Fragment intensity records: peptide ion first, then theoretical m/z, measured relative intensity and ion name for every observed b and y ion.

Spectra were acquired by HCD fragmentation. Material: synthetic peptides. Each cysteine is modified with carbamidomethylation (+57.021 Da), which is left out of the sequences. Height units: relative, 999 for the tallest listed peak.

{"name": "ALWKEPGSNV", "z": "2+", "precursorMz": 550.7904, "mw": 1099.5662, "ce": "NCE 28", "peaks": [[118.086, 107, "y1"], [185.128, 480, "b2"], [232.129, 176, "y2"], [319.161, 23, "y3"], [371.208, 87, "b3"], [376.183, 16, "y4"], [435.229, 14, "b8 2+"], [458.730, 217, "y8 2+"], [473.235, 697, "y5"], [492.251, 22, "b9 2+"], [499.303, 46, "b4"], [515.272, 50, "y9 2+"], [602.278, 113, "y6"], [628.345, 307, "b5"], [725.398, 15, "b6"], [730.373, 491, "y7"], [869.452, 200, "b8"], [916.452, 999, "y8"], [983.495, 181, "b9"], [1029.536, 7, "y9"]]}

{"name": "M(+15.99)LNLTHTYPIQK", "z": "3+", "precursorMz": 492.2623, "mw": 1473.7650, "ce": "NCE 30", "peaks": [[147.113, 498, "y1"], [243.158, 140, "y4 2+"], [261.127, 204, "b2"], [275.171, 284, "y2"], [363.684, 45, "b6 2+"], [375.170, 53, "b3"], [388.255, 33, "y3"], [414.208, 45, "b7 2+"], [443.743, 251, "y7 2+"], [485.308, 999, "y4"], [488.254, 34, "b4"], [494.267, 284, "y8 2+"], [495.739, 40, "b8 2+"], [550.809, 216, "y9 2+"], [589.301, 44, "b5"], [607.830, 826, "y10 2+"], [648.372, 333, "y5"], [664.372, 315, "y11 2+"], [749.419, 463, "y6"], [886.478, 203, "y7"], [987.526, 131, "y8"], [990.471, 80, "b8"]]}

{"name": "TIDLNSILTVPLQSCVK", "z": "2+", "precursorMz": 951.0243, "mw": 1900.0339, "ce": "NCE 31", "peaks": [[147.113, 17, "y1"], [215.139, 90, "b2"], [330.166, 303, "b3"], [406.212, 37, "y3"], [443.250, 57, "b4"], [493.244, 115, "y4"], [557.293, 36, "b5"], [621.302, 73, "y5"], [644.325, 69, "b6"], [734.387, 14, "y6"], [757.409, 36, "b7"], [831.439, 999, "y7"], [930.508, 200, "y8"], [1031.555, 333, "y9"], [1144.639, 423, "y10"], [1257.724, 96, "y11"], [1344.755, 117, "y12"], [1458.798, 60, "y13"]]}

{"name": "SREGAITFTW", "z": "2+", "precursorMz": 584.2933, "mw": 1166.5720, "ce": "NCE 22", "peaks": [[205.097, 999, "y1"], [244.140, 14, "b2"], [306.145, 826, "y2"], [358.190, 22, "b7 2+"], [373.183, 12, "b3"], [430.204, 7, "b4"], [431.725, 111, "b8 2+"], [453.213, 101, "y3"], [482.248, 385, "b9 2+"], [501.242, 46, "b5"], [554.261, 97, "y4"], [614.326, 316, "b6"], [667.345, 16, "y5"], [715.373, 248, "b7"], [862.442, 645, "b8"], [924.446, 8, "y8"], [963.489, 800, "b9"]]}

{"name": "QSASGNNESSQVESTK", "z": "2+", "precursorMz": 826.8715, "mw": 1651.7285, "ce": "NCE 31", "peaks": [[147.113, 133, "y1"], [216.098, 407, "b2"], [248.160, 190, "y2"], [287.135, 363, "b3"], [335.193, 685, "y3"], [374.167, 181, "b4"], [464.235, 732, "y4"], [563.304, 274, "y5"], [691.362, 270, "y6"], [719.326, 154, "y14 2+"], [778.394, 436, "y7"], [865.426, 999, "y8"], [994.469, 439, "y9"], [1108.512, 588, "y10"], [1222.555, 189, "y11"], [1279.576, 346, "y12"], [1366.608, 384, "y13"], [1437.645, 282, "y14"], [1524.677, 113, "y15"]]}

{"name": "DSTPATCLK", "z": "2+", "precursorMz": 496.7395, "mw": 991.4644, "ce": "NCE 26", "peaks": [[147.113, 19, "y1"], [203.066, 45, "b2"], [260.197, 5, "y2"], [304.114, 22, "b3"], [345.186, 675, "y6 2+"], [395.710, 160, "y7 2+"], [420.228, 21, "y3"], [521.275, 79, "y4"], [592.312, 116, "y5"], [689.365, 999, "y6"], [790.413, 72, "y7"]]}

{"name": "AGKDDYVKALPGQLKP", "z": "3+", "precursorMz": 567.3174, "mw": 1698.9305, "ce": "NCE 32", "peaks": [[116.071, 994, "y1"], [129.066, 75, "b2"], [244.166, 297, "y2"], [257.161, 62, "b3"], [320.195, 275, "y6 2+"], [325.643, 21, "b6 2+"], [372.188, 191, "b4"], [376.737, 44, "y7 2+"], [439.224, 130, "b8 2+"], [474.743, 520, "b9 2+"], [476.303, 71, "y9 2+"], [487.215, 245, "b5"], [531.285, 431, "b10 2+"], [542.330, 112, "y5"], [608.322, 113, "b12 2+"], [639.382, 999, "y6"], [650.278, 335, "b6"], [664.882, 68, "y12 2+"], [672.351, 640, "b13 2+"], [722.396, 144, "y13 2+"], [728.893, 325, "b14 2+"], [749.346, 708, "b7"], [752.466, 178, "y7"], [792.941, 93, "b15 2+"], [814.954, 41, "y15 2+"], [823.504, 240, "y8"], [877.441, 168, "b8"], [948.479, 164, "b9"], [951.599, 74, "y9"], [1061.563, 376, "b10"], [1215.637, 32, "b12"], [1343.695, 111, "b13"], [1456.779, 27, "b14"]]}